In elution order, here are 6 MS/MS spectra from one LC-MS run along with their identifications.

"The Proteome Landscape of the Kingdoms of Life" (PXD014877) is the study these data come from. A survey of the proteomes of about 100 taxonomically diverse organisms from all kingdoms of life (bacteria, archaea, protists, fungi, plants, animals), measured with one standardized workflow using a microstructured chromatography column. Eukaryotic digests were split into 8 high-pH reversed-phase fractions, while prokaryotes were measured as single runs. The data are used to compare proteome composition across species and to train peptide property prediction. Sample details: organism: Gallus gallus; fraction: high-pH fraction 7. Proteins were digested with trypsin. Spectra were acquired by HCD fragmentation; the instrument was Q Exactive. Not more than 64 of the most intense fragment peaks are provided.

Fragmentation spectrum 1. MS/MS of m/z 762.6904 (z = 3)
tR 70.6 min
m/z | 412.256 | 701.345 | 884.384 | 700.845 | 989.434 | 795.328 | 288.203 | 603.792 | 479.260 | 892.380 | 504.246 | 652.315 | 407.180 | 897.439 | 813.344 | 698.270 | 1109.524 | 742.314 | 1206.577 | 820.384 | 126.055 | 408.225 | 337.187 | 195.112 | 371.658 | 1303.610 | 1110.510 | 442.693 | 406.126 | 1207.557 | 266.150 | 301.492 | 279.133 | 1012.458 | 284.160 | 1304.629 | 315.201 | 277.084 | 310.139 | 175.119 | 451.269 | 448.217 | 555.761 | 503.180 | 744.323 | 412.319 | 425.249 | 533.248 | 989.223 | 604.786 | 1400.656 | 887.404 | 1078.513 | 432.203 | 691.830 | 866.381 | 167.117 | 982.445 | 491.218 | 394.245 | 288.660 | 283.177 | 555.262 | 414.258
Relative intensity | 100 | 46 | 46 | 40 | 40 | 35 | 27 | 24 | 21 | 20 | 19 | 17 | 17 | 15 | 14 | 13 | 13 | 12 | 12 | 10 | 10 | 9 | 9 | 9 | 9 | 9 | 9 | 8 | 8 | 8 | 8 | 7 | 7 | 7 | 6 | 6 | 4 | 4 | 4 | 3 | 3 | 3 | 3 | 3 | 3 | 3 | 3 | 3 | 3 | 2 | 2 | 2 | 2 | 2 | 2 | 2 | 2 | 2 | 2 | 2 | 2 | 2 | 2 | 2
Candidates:
1. M[Oxidation]EEPPAAAAPPPPN[Deamidated]GAGGAGDPPAK isolated at M+2 [high]
Formula: C98H150N26O35S
Matched intensity: 69%
Bonds covered: 13 of 24
Protein match: Heterogeneous nuclear ribonucleoprotein M (HNRNPM, A0A8V1AIA0)
Residues: 18-42
Order not shown by the fragments: M1-E2, P5-A7, G15-D21, P23-K25
Fragment annotation:
| m/z | ion |
|---|---|
| 167.12 | internal PP-CO |
| 195.11 | internal PP |
| 266.15 | internal PPA |
| 277.08 | b2 |
| 310.14 | internal PPN[Deamidated] |
| 315.20 | y3 |
| 337.19 | internal PPAA |
| 394.25 | y4-H2O |
| 406.13 | b3 |
| 408.23 | internal PPAAA |
| 412.26 | y4 |
| 479.26 | internal PPAAAA |
| 503.18 | b4 |
| 504.25 | internal PPPPN[Deamidated] |
| 555.26 | y13 2+ |
| 555.76 | y13 2+ isotope |
| 603.79 | y14 2+ |
| 652.32 | y15 2+ |
| 691.83 | y16-H2O 2+ |
| 700.85 | y16 2+ |
| 701.35 | y16 2+ isotope |
| 742.31 | b7 |
| 795.33 | b8-H2O |
| 813.34 | b8 |
| 820.38 | b9-CH4SO |
| 866.38 | b9-H2O |
| 884.38 | b9 |
| 897.44 | y11 |
| 1012.46 | y12 |
| 1109.52 | y13 |
| 1206.58 | y14 |
| 1303.61 | y15 |
| 1400.66 | y16 |

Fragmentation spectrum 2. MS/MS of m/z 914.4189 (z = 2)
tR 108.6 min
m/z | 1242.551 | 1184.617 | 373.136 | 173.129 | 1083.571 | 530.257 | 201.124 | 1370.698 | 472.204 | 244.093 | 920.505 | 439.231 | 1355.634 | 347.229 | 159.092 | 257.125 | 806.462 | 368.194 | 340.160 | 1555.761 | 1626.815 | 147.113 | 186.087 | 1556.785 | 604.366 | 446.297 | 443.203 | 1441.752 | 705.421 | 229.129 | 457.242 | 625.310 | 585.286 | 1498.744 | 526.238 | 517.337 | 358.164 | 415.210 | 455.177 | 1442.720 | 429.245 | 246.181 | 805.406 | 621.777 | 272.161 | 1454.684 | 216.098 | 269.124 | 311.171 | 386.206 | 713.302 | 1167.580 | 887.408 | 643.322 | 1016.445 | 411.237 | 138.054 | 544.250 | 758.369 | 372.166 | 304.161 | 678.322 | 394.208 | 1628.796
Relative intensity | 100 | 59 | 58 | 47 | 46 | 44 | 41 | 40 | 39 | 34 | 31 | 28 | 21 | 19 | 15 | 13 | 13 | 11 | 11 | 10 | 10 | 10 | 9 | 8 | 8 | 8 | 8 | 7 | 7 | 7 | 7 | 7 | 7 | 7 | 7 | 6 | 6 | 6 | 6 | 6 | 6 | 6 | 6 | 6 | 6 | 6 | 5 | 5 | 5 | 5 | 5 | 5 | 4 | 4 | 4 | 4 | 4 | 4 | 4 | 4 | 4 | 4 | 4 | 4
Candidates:
1. NEEVLPEEELDPEER isolated at M+1 [very high]
Formula: C76H119N19O33
Matched intensity: 37%
Bonds covered: 9 of 14
Protein match: AT-rich interactive domain-containing protein 4A (ARID4A, A0A8V0Z0L9)
Residues: 298-312
Order not shown by the fragments: N1-E2, P6-E7, L10-D11, P12-E13, E14-R15
Fragment annotation:
| m/z | ion |
|---|---|
| 216.10 | a2 |
| 244.09 | b2 |
| 304.16 | y2 |
| 358.16 | internal EEV |
| 373.14 | b3 |
| 455.18 | b4-NH3 |
| 472.20 | b4 |
| 530.26 | y4 |
| 585.29 | b5 |
| 621.78 | y10 2+ |
| 678.32 | y11 2+ |
| 713.30 | internal PEEELD |
| 758.37 | y6 |
| 887.41 | y7 |
| 1016.45 | y8 |
| 1242.55 | y10 |
| 1355.63 | y11 |

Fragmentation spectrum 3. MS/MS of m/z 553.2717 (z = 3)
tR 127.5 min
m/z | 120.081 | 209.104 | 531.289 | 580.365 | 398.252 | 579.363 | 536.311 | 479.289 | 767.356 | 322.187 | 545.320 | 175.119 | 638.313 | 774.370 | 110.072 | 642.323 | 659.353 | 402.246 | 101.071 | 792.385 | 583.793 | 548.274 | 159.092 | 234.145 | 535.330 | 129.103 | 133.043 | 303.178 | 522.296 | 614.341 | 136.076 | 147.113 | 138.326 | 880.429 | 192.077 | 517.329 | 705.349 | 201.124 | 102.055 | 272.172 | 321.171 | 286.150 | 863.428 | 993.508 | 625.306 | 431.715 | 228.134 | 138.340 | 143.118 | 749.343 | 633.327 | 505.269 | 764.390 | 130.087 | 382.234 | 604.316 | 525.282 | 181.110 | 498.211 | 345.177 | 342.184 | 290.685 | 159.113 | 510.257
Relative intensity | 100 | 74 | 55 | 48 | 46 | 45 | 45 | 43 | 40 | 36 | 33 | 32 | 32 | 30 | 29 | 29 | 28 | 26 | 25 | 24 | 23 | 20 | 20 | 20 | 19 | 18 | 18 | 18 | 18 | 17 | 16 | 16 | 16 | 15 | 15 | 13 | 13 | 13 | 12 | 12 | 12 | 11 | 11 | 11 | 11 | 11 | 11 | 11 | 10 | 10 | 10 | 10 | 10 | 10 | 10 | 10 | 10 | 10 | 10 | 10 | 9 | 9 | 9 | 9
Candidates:
1. R[Methyl]GGLFC[Carbamidomethyl]SVEGAFESK [high]
Formula: C72H112N20O23S
Matched intensity: 34%
Bonds covered: 9 of 14
Order not shown by the fragments: R1-L4, G10-A11, F12-E13
Fragment annotation:
| m/z | ion |
|---|---|
| 102.06 | Imm-E |
| 120.08 | Imm-F |
| 129.10 | y1-H2O |
| 130.09 | y1-NH3 |
| 133.04 | Imm-C(cam) |
| 147.11 | y1 |
| 228.13 | internal GGL |
| 234.15 | y2 |
| 345.18 | y3-H2O |
| 398.25 | b4 |
| 510.26 | y4 |
| 517.33 | a5 |
| 545.32 | b5 |
| 638.31 | y6 |
| 705.35 | b6 |
| 749.34 | y7-H2O |
| 764.39 | a7 |
| 767.36 | y7 |
| 774.37 | b7-H2O |
| 792.39 | b7 |

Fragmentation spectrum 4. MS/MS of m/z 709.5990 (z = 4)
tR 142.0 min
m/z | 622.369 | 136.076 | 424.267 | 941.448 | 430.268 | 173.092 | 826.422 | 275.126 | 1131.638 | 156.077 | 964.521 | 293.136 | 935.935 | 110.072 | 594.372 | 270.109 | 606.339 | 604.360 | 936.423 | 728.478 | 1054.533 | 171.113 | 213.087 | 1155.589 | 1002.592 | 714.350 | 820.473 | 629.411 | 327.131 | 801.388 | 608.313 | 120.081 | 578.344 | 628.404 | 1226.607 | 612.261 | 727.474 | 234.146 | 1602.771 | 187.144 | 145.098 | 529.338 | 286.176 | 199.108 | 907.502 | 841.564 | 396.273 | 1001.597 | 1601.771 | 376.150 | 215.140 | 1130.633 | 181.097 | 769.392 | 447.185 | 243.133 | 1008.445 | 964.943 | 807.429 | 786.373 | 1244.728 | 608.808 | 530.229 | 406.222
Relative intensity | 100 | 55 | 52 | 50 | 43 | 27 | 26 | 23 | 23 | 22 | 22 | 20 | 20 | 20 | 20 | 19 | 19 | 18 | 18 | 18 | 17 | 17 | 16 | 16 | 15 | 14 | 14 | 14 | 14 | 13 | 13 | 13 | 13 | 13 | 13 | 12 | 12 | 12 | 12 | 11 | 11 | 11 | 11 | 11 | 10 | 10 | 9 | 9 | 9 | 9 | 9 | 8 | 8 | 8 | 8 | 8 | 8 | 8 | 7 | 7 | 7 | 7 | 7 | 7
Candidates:
1. RGPLPTPTSGPGDPDYATIDGYSLIHH isolated at M+1 [very high]
Formula: C126H188N34O41
Matched intensity: 73%
Bonds covered: 16 of 26
Protein match: Proline-serine-threonine phosphatase-interacting protein 2 (PSTPIP2, A0A8V0YL39)
Residues: 333-359
Order not shown by the fragments: R1-L4, P5-T6, P7-T8, P11-D13, P14-Y16, S23-L24
Fragment annotation:
| m/z | ion |
|---|---|
| 110.07 | Imm-H |
| 136.08 | y3 3+ |
| 145.10 | internal AT-CO |
| 156.08 | y1 |
| 171.11 | internal PT-CO |
| 173.09 | internal AT |
| 181.10 | internal PT-H2O |
| 187.14 | internal TI-CO |
| 199.11 | internal PT |
| 213.09 | internal DP |
| 215.14 | internal TI |
| 270.11 | internal PGD |
| 275.13 | y2-H2O |
| 286.18 | internal ATI |
| 293.14 | y2 |
| 327.13 | internal GPGD |
| 376.15 | internal PDY |
| 396.27 | a4 |
| 406.22 | y3 |
| 424.27 | b4 |
| 447.19 | internal PDYA |
| 594.37 | a6 |
| 604.36 | b6-H2O |
| 606.34 | y5 |
| 608.31 | b13-H2O 2+ |
| 608.81 | b13-NH3 2+ |
| 622.37 | b6 |
| 714.35 | b15-H2O 2+ |
| 769.39 | y6 |
| 801.39 | y14 2+ |
| 820.47 | b8 |
| 826.42 | y7 |
| 907.50 | b9 |
| 935.94 | y17 2+ |
| 941.45 | y8 |
| 964.52 | b10 |
| 1054.53 | y9 |
| 1155.59 | y10 |
| 1226.61 | y11 |
| 1601.77 | y14 |
| 1602.77 | y14 isotope |

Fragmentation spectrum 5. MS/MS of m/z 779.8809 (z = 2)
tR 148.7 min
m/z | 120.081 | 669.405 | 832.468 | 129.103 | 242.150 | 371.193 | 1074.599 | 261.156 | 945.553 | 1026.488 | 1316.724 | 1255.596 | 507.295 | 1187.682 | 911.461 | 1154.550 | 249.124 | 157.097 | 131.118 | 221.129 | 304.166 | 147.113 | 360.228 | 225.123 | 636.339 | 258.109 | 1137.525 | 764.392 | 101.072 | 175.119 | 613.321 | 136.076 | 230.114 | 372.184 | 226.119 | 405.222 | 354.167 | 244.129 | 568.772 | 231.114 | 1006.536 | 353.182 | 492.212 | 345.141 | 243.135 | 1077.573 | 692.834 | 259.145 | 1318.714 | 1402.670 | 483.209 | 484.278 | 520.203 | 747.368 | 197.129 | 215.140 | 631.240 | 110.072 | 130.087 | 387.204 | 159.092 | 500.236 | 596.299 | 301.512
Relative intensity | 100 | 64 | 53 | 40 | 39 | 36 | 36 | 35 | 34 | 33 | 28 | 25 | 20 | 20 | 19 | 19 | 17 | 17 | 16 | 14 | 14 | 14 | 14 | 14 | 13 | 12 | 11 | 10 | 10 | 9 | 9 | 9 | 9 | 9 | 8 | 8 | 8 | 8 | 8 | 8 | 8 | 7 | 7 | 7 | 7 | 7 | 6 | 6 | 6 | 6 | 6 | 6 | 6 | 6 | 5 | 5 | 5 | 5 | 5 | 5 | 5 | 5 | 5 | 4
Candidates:
1. GVFTQDFQEFVNK [very high]
Formula: C72H103N17O22
Matched intensity: 51%
Bonds covered: 11 of 12
Order not shown by the fragments: G1-V2
Fragment annotation:
| m/z | ion |
|---|---|
| 101.07 | Imm-Q |
| 120.08 | Imm-F |
| 129.10 | a2 |
| 130.09 | y1-NH3 |
| 147.11 | y1 |
| 157.10 | b2 |
| 221.13 | internal FT-CO |
| 230.11 | internal TQ |
| 231.11 | internal FT-H2O |
| 244.13 | y2-NH3 |
| 249.12 | internal FT |
| 258.11 | internal QE |
| 261.16 | y2 |
| 304.17 | b3 |
| 345.14 | internal TQD |
| 360.23 | y3 |
| 387.20 | b4-H2O |
| 492.21 | internal FTQD |
| 507.30 | y4 |
| 520.20 | internal DFQE |
| 568.77 | y9-H2O 2+ |
| 636.34 | y5 |
| 692.83 | y11-H2O 2+ |
| 747.37 | y6-NH3 |
| 764.39 | y6 |
| 911.46 | y7 |
| 1026.49 | y8 |
| 1137.53 | y9-NH3 |
| 1154.55 | y9 |
| 1255.60 | y10 |
| 1402.67 | y11 |

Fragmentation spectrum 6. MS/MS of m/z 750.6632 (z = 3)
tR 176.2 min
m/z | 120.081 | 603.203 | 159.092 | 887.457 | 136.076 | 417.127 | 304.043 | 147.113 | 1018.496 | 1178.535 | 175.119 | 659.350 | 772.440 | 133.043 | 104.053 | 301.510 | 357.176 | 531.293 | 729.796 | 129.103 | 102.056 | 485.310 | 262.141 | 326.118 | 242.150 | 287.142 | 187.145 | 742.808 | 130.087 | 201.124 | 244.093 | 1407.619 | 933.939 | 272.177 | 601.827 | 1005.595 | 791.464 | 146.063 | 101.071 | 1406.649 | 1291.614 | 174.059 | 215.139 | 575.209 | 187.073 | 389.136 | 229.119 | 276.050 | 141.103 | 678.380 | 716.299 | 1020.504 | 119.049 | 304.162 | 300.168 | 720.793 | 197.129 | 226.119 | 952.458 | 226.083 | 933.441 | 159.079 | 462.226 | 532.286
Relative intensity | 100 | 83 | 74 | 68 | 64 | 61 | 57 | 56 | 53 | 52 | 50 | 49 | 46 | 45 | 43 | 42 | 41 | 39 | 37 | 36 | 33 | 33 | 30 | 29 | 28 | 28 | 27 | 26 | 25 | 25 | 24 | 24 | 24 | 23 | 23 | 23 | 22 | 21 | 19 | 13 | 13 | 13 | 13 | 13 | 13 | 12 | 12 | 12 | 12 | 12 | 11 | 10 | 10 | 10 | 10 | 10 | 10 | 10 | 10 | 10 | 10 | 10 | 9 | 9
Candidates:
1. C[Pyro-carbamidomethyl]C[Carbamidomethyl]LWIQDLC[Carbamidomethyl]MDLQNLER [high]
Matched intensity: 53%
Bonds covered: 14 of 16
Protein match: Adenylosuccinate lyase (ADSL, P21265)
Residues: 173-189
Order not shown by the fragments: C1-C2, N14-L15
Fragment annotation:
| m/z | ion |
|---|---|
| 101.07 | Imm-Q |
| 102.06 | Imm-E |
| 104.05 | Imm-M |
| 133.04 | Imm-C(cam) |
| 159.09 | Imm-W |
| 175.12 | y1 |
| 201.12 | internal DL-CO |
| 229.12 | internal DL |
| 242.15 | internal IQ |
| 244.09 | internal QD |
| 276.05 | a2 |
| 304.04 | b2 |
| 304.16 | y2 |
| 357.18 | internal IQD |
| 389.14 | a3 |
| 417.13 | b3 |
| 531.29 | y4 |
| 575.21 | a4 |
| 603.20 | b4 |
| 659.35 | y5 |
| 716.30 | b5 |
| 772.44 | y6 |
| 887.46 | y7 |
| 1018.50 | y8 |
| 1178.54 | y9 |
| 1291.61 | y10 |
| 1406.65 | y11 |